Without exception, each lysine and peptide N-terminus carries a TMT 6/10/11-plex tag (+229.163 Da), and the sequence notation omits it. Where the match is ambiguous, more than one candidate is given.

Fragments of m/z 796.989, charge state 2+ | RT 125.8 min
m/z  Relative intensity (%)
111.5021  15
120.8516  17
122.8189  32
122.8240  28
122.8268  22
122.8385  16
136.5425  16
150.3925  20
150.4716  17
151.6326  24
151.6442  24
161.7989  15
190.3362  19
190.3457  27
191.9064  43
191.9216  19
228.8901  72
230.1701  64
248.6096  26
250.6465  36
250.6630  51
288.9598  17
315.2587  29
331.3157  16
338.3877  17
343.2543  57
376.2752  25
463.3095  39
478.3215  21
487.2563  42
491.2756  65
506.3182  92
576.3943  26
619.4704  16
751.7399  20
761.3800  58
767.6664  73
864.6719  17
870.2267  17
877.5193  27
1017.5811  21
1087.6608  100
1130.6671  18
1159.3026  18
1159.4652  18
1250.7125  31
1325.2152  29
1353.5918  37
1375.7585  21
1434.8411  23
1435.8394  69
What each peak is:
230.1701  tag ion
315.2587  a1
343.2543  b1
376.2752  y1
463.3095  y2
478.3215  a2
506.3182  b2
576.3943  y3
877.5193  y6
1017.5811  b7
1087.6608  y8
1130.6671  b8
1250.7125  y9
Match: LYPITEAISK (99%)
PTMs: only the fixed ones | Bonds covered: 6 of 9 | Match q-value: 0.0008 | Order taken from the database: P3-I4, T5-A7

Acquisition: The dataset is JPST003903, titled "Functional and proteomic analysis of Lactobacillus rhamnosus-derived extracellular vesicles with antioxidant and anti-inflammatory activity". Source organism: Lacticaseibacillus rhamnosus. Sample conditions: strain: BS-Pro-8 (KCTC 15876BP); material: bacterial vesicles (extracellular vesicles and cell-derived vesicles, pooled); method: TMT 6-plex, nano-LC C18, Orbitrap Exploris 480; tmt channels: extracellular vesicles and cell-derived vesicles. Digestion enzyme: trypsin. Fragmentation method: HCD.